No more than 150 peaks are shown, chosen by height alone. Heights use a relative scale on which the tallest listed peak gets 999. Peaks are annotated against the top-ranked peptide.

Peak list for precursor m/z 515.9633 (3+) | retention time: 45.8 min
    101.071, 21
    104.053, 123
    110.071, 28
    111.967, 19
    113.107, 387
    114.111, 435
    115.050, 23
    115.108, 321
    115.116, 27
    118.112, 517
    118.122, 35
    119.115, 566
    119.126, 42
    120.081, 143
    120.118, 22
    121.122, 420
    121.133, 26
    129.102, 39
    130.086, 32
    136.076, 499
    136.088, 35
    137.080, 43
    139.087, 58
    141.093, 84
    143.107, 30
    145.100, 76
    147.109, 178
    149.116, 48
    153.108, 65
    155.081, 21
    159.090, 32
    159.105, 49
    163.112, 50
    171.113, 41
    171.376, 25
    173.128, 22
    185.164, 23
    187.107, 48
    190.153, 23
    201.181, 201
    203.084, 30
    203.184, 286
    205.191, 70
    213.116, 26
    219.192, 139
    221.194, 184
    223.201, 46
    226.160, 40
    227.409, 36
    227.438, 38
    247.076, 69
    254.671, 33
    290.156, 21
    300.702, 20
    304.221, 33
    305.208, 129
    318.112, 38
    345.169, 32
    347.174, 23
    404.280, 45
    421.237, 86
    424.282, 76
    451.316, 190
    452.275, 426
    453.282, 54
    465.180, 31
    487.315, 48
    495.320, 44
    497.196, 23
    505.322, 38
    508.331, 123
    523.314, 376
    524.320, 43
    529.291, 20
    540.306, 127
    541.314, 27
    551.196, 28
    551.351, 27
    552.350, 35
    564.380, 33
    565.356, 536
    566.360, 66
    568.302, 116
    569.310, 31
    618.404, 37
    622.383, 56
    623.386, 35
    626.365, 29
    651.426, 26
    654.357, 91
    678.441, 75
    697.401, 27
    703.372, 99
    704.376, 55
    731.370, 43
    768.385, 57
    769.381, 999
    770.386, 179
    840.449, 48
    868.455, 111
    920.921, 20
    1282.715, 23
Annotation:
y1 451.316
y1²⁺ 226.160
y2 508.331
y2²⁺ 254.671
y3 565.356
y4 678.441
b1 452.275
b2 523.314
b3 654.357
b4 769.381
b5 868.455
a1 424.282
a2 495.320
a3 626.365
a5 840.449
int(GG) 115.050
int(IG) 171.113
int(AM) 203.084
int(AMD) 318.112
M immonium 104.053
cleaved tag 305.208
reporter 113.107
reporter 114.111
reporter 115.108
reporter 115.116
reporter 118.112
reporter 118.122
reporter 119.115
reporter 120.118
reporter 121.122
b1 13C 453.282
b2 13C 524.320
y3 13C 566.360
b4 13C 770.386
Candidate sequences:
- (+304.21)-FAMDVIGGK(+304.21)	0.90
Mods: an iTRAQ 8-plex tag on the N-terminus and an iTRAQ 8-plex tag on K9; Molecular formula: C56[13C]14H116N16[15N]2O18S; Precursor error: -10.7 ppm; Explained intensity: 61%; Backbone bonds with an ion: 8 of 8; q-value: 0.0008; Species: Capra hircus; Precursor neutral mass: 1544.868 Da; Order taken from the database: none

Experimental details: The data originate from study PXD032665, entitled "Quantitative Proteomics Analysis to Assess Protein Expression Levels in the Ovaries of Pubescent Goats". The sample was obtained from Capra hircus. Conditions of this sample: strain: Anhui white goat; material: ovary; itraq mix: prepubertal and pubertal ovaries. Proteins were proteolysed with trypsin. Note that the instrument was Q Exactive HF.